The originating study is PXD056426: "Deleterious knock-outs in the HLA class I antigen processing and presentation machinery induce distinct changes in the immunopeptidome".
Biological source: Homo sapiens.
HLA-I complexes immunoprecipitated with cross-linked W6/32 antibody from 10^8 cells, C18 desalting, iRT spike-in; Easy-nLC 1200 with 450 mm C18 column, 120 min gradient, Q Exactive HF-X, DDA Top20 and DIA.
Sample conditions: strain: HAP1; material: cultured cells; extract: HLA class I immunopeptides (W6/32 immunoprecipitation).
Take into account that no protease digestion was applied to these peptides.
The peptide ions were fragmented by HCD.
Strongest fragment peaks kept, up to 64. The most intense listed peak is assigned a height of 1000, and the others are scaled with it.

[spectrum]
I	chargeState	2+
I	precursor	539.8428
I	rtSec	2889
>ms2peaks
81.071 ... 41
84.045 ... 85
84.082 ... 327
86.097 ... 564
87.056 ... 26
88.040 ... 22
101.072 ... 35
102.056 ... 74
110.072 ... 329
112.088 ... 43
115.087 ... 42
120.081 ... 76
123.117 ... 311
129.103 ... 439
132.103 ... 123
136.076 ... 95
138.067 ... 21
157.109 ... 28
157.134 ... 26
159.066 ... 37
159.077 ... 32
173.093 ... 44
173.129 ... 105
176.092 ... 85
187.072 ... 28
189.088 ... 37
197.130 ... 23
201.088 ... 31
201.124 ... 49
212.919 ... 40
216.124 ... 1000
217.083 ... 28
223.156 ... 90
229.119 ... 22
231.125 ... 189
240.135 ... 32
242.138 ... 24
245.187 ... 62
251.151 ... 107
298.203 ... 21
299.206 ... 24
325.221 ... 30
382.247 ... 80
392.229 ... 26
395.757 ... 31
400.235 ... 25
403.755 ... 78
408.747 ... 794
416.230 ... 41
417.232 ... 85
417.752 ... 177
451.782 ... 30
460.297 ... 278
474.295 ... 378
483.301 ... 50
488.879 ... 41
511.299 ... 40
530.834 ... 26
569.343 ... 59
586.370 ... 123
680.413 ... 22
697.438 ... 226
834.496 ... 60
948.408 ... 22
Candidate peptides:
- RKDLAIHIL, 45%
- REGLIKHIL, 15%
- KRGLLEHIL, 5%
- anything else, 35%
Neutral mass: 1077.671 Da
Fragment matches under the best match: immonium K-NH3 at 84.082 | immonium L/I at 86.097 | immonium D at 88.040 | immonium H at 110.072 | immonium R-NH3 at 112.088 | y(1)+ at 132.103 | y(2)+ at 245.187 | y(3)+ at 382.247 | b(3)+ at 400.235 | b(7)-H2O++ at 408.747 | b(7)++ at 417.752 | b(8)++ at 474.295 | prec-H2O++ at 530.834 | b(6)-NH3+ at 680.413 | b(6)+ at 697.438 | b(7)+ at 834.496